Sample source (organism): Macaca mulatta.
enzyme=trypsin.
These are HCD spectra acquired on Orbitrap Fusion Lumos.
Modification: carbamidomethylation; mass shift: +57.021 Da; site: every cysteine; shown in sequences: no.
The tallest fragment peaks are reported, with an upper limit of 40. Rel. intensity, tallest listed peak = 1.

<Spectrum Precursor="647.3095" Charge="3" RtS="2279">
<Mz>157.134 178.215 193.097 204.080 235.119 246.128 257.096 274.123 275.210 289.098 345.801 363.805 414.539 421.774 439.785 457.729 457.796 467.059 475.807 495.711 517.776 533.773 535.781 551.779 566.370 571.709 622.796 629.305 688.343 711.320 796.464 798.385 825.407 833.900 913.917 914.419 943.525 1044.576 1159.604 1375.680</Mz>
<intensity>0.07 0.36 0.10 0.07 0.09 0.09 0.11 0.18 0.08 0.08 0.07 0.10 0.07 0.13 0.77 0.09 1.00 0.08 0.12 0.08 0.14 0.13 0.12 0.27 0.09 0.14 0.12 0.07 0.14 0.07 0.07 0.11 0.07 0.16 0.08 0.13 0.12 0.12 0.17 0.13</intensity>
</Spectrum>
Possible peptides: {"LCAGYSEN[+0.9840]TFTEYKKK": "99%"}
Formula: C86H130N20O29S; Calculated mass: 1938.9033 Da; Intensity explained: 28%; Cleavages seen: 10 of 15; Protein: Vitamin D-binding protein (GC, F6WR51); Position in protein: 422-437; Protein's organism: Macaca mulatta; Observed mass: 1938.907 Da; Order not fixed by the main ion series: G4-Y5, S6-E7, T11-E12, Y13-K14
Annotated peaks:
| m/z | ion |
|---|---|
| 274.123 | b2 |
| 1159.604 | y9 |
| 833.900 | y14(2+) |
| 688.343 | y11(2+) |
| 1375.680 | y11 |
| 914.419 | y15(2+) iso1 |
| 943.525 | y7 |
| 1044.576 | y8 |
| 798.385 | y13(2+) |
| 566.370 | y4 |
| 246.128 | a2 |
| 275.210 | y2 |
| 289.098 | CAG internal |
| 913.917 | y15(2+) |
| 796.464 | y6 |